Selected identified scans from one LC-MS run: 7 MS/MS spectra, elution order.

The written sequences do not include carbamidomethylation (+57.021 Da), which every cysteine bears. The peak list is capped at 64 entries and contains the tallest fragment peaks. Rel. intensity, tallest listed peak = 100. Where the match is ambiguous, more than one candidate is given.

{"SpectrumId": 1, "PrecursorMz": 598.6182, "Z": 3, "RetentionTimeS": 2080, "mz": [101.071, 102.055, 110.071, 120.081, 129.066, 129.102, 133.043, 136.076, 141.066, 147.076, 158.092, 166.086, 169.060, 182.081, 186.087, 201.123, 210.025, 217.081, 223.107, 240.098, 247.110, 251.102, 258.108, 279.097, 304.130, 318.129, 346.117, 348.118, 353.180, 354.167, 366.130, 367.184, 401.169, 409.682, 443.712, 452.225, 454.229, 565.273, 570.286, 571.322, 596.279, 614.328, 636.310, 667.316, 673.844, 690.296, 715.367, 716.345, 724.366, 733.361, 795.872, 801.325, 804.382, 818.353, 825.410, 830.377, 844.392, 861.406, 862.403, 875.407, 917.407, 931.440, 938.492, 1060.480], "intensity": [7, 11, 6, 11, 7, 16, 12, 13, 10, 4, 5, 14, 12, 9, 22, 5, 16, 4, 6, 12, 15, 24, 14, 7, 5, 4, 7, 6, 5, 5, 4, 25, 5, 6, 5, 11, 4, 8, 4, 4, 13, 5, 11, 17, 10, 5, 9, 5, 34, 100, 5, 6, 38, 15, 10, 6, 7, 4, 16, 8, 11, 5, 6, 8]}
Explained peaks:
  101.07 immonium Q
  102.06 immonium E
  120.08 immonium F
  133.04 immonium C(cam)
  158.09 a(2)
  166.09 y(1)
  169.06 b(2)-NH3
  186.09 b(2)
  346.12 b(3)
  367.18 y(6) 2+
  401.17 b(7)-NH3 2+
  409.68 b(7) 2+
  565.27 y(4)
  636.31 y(5)
  673.84 y(11) 2+
  690.30 b(6)
  715.37 y(12)-H2O 2+
  724.37 y(12) 2+
  733.36 y(6)
  795.87 y(13)-NH3 2+
  801.33 b(7)-NH3
  804.38 y(13) 2+
  818.35 b(7)
  844.39 y(7)-H2O
  861.41 y(14) 2+
  862.40 y(7)
  931.44 b(8)
  1060.48 b(9)
Proposed peptide: ANCTSRQIEPANREF isolated at M+1
Confidence: 99%
Alternatives: none close
Chemical formula: C73H117N25O26S
Monoisotopic mass: 1791.8322 Da

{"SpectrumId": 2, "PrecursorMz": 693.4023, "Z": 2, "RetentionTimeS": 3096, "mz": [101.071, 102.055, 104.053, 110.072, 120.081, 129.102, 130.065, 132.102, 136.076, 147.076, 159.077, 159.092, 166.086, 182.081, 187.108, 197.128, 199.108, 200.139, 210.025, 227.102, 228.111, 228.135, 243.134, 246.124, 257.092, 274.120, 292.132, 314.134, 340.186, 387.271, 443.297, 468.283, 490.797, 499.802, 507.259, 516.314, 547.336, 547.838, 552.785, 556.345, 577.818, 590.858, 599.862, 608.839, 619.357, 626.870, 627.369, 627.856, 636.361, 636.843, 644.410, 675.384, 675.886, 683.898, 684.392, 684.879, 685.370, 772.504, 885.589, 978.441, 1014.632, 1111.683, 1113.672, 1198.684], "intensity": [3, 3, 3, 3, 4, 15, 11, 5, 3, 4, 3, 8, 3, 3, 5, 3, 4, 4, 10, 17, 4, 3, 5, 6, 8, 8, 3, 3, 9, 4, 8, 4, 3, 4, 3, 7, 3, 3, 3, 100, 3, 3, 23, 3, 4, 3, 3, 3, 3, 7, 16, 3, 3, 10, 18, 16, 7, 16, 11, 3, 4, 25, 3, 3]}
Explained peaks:
  102.06 immonium E
  132.10 y(1)
  159.09 immonium W
  199.11 internal PE-CO
  227.10 internal PE
  243.13 internal EL
  246.12 a(2)
  274.12 b(2)
  314.13 internal SPE
  340.19 internal PEL
  387.27 y(3)
  443.30 y(7) 2+
  468.28 internal PELK
  516.31 y(4)
  547.34 y(9)-H2O 2+
  547.84 y(9)-H2O 2+ isotope
  556.35 y(9) 2+
  577.82 b(9) 2+
  590.86 y(10)-H2O 2+
  599.86 y(10) 2+
  644.41 y(5)
  683.90 precursor-H2O 2+
  684.39 precursor-NH3 2+
  772.50 y(6)
  885.59 y(7)
  1014.63 y(8)
  1111.68 y(9)
Proposed peptide: WSPELKKERVL isolated at M+1
Confidence: 99%
Alternatives: none close
Chemical formula: C64H105N17O17
Monoisotopic mass: 1383.7874 Da

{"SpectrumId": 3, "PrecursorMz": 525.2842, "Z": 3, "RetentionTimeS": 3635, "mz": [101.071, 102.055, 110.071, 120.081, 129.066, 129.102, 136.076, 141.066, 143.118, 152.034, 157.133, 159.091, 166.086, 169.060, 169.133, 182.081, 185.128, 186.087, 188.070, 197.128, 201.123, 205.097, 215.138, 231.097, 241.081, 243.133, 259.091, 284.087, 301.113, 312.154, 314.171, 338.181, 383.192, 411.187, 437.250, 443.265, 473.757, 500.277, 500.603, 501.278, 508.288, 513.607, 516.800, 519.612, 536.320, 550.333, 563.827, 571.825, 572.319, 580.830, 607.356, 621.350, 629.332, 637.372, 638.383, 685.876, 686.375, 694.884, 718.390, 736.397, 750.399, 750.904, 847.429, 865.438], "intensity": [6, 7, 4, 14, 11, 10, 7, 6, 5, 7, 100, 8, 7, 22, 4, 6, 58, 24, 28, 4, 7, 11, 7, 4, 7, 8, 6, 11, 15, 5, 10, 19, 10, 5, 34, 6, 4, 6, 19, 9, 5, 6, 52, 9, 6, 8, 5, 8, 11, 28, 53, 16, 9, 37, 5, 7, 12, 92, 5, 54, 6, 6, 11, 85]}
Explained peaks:
  101.07 immonium Q
  120.08 immonium F
  166.09 y(1)
  169.06 b(2)-NH3
  186.09 b(2)
  284.09 b(3)-NH3
  301.11 b(3)
  508.29 y(8)-NH3 2+
  516.80 y(8) 2+
  519.61 precursor-NH3 3+
  536.32 y(4)
  571.83 y(9)-H2O 2+
  572.32 y(9)-NH3 2+
  580.83 y(9) 2+
  637.37 y(10) 2+
  685.88 y(11)-H2O 2+
  686.38 y(11)-NH3 2+
  694.88 y(11) 2+
  750.40 y(12)-NH3 2+
  750.90 y(12)-NH3 2+ isotope
Proposed peptide: GQDIQPKRDLTRF
Confidence: 99%
Alternatives: none close
Chemical formula: C68H112N22O21
Monoisotopic mass: 1572.8372 Da

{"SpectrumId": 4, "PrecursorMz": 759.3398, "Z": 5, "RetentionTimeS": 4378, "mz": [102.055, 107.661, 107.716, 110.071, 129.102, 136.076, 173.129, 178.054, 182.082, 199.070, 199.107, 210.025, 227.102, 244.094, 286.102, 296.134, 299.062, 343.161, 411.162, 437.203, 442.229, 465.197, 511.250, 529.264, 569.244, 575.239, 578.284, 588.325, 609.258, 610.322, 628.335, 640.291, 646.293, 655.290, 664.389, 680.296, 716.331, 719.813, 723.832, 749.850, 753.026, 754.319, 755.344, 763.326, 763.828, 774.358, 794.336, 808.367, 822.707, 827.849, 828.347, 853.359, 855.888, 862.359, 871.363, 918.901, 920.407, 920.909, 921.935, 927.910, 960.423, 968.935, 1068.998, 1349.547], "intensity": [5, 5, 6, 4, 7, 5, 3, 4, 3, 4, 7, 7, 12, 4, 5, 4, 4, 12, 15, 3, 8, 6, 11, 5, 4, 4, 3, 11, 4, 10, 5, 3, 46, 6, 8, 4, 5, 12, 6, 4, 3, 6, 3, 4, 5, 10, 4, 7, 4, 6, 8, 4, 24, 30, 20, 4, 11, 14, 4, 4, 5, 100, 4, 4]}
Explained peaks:
  102.06 immonium E
  110.07 immonium H
  136.08 immonium Y
  199.11 internal PT
  227.10 internal PE
  296.13 b(3)
  411.16 b(4)
  465.20 internal EYTA
  588.33 y(4)
  609.26 b(6)
  646.29 y(15) 3+
  655.29 b(13) 2+
  680.30 b(7)
  719.81 b(14) 2+
  723.83 y(11) 2+
  754.32 b(15)-H2O 2+
  755.34 precursor-H2O 5+
  763.33 b(15) 2+
  763.83 b(15) 2+ isotope
  774.36 y(12) 2+
  794.34 b(8)
  827.85 b(16) 2+
  828.35 b(16) 2+ isotope
  855.89 y(13) 2+
  862.36 b(17)-H2O 2+
  871.36 b(17) 2+
  918.90 b(18)-H2O 2+
  920.41 y(14) 2+
  920.91 y(14) 2+ isotope
  927.91 b(18) 2+
  960.42 y(15)-NH3 2+
  968.94 y(15) 2+
  1069.00 y(17) 2+
Proposed peptide: TGHDPTANKDSGQESESIPEYTAEEEREDNRLW isolated at M+2
Confidence: 99%
Alternatives: none close
Chemical formula: C157H236N46O64
Monoisotopic mass: 3789.6626 Da

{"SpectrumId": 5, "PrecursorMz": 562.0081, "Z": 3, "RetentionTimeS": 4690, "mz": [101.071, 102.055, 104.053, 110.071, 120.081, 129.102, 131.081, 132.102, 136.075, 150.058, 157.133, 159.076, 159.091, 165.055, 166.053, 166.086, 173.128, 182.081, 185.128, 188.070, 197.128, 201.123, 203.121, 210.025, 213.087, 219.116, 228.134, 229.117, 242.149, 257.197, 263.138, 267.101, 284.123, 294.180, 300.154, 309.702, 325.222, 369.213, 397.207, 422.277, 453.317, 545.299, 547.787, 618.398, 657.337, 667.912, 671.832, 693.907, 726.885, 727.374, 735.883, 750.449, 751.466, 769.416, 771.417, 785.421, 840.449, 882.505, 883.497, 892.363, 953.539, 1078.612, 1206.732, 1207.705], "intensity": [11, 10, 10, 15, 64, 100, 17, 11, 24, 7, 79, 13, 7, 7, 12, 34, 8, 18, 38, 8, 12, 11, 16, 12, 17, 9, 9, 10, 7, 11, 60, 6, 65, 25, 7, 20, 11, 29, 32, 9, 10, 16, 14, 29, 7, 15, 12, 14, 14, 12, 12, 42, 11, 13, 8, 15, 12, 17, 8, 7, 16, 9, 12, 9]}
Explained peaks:
  101.07 immonium Q
  102.06 immonium E
  120.08 immonium F
  157.13 a(2)
  166.09 y(1)
  185.13 b(2)
  294.18 y(2)
  309.70 y(5) 2+
  325.22 internal PVK
  422.28 y(3)
  453.32 internal PVKK
  618.40 y(5)
  693.91 y(11) 2+
  750.45 y(12) 2+
  840.45 b(7)
  953.54 b(8)
Proposed peptide: AILQERELLPVKKF
Confidence: 99%
Alternatives: none close
Chemical formula: C79H134N20O20
Monoisotopic mass: 1683.0083 Da

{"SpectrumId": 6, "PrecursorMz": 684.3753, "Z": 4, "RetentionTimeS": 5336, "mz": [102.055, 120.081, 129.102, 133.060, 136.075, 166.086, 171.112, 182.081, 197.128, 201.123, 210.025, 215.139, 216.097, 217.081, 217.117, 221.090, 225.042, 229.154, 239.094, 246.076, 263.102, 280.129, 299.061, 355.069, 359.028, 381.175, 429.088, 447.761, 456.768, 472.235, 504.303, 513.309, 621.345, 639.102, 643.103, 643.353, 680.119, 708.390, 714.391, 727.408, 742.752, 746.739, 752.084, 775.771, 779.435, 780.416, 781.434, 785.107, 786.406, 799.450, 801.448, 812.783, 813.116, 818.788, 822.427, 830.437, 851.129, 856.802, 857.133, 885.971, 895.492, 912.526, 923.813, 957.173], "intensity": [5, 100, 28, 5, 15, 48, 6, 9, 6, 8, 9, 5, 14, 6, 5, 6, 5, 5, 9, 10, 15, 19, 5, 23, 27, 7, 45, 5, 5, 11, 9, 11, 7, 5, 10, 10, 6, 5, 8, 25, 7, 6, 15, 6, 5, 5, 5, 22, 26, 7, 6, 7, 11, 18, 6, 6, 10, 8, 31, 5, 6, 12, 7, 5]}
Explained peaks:
  102.06 immonium E
  120.08 immonium F
  166.09 y(1)
  171.11 b(2)
  197.13 internal TI-H2O
  201.12 internal IS
  215.14 internal TI
  216.10 internal QS
  217.08 internal SE
  263.10 y(2)-NH3
  280.13 y(2)
  381.18 y(3)
  447.76 b(9)-H2O 2+
  456.77 b(9) 2+
  504.30 b(10)-H2O 2+
  513.31 b(10) 2+
  621.35 b(12) 2+
  714.39 b(20) 3+
  727.41 b(7)
  752.08 b(21) 3+
  785.11 b(22) 3+
  786.41 b(15) 2+
  818.79 b(23) 3+
  856.80 b(24) 3+
  857.13 b(24) 3+ isotope
  885.97 b(17) 2+
  895.49 b(9)-NH3
  912.53 b(9)
Proposed peptide: LGTIRADGKISEQSDAKLKEIVTNF isolated at M+1
Confidence: 99%
Alternatives: none close
Chemical formula: C119H201N33O40
Monoisotopic mass: 2732.4709 Da

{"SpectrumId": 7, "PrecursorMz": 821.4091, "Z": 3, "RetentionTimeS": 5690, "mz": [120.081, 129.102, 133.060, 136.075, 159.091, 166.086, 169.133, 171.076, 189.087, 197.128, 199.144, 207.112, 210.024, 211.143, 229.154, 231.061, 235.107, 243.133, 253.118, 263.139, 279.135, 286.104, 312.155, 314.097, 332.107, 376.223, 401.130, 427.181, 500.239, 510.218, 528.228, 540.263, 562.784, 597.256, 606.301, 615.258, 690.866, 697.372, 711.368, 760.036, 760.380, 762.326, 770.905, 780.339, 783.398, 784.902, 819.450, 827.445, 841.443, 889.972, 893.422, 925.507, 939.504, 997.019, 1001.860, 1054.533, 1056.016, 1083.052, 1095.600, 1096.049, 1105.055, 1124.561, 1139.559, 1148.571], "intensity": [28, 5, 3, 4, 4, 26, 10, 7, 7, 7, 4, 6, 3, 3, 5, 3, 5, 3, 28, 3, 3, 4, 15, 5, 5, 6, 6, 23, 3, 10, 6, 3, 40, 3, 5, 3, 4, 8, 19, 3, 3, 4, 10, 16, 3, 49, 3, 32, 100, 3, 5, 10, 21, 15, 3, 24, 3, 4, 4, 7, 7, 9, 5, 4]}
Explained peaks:
  120.08 immonium F
  166.09 y(1)
  169.13 internal PV-CO
  171.08 internal TS-H2O
  189.09 internal TS
  197.13 internal PV
  211.14 internal PI
  231.06 internal DD
  235.11 y(2)-H2O
  253.12 y(2)
  312.16 internal PVD
  314.10 internal DDT-H2O
  332.11 internal DDT
  427.18 internal PVDD
  528.23 internal PVDDT
  562.78 b(9) 2+
  606.30 b(10) 2+
  615.26 internal PVDDTS
  711.37 b(12) 2+
  762.33 y(7)-H2O
  780.34 y(7)
  784.90 b(13) 2+
  841.44 b(14) 2+
  889.97 b(15) 2+
  893.42 y(8)
  939.50 b(16) 2+
  997.02 b(17) 2+
  1054.53 b(18) 2+
  1096.05 b(19)-H2O 2+
  1105.06 b(19) 2+
  1124.56 b(9)
  1139.56 b(20)-H2O 2+
  1148.57 b(20) 2+
Proposed peptide: LCRRPTPQDSPIFLPVDDTSF isolated at M+1
Confidence: 99%
Alternatives: none close
Chemical formula: C109H169N29O34S
Monoisotopic mass: 2460.2107 Da

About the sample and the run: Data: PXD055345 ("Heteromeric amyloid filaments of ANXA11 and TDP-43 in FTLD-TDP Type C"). In terms of species, the sample is from Homo sapiens. Experimental condition: material: prefrontal cortex, sarkosyl-insoluble filament extract; clinical group: FTLD-TDP type C; extract: sarkosyl-insoluble, chymotrypsin digest; fraction: 1. Cleaved with chymotrypsin. The mass spectrometer used was Q Exactive Plus, with HCD as the fragmentation method.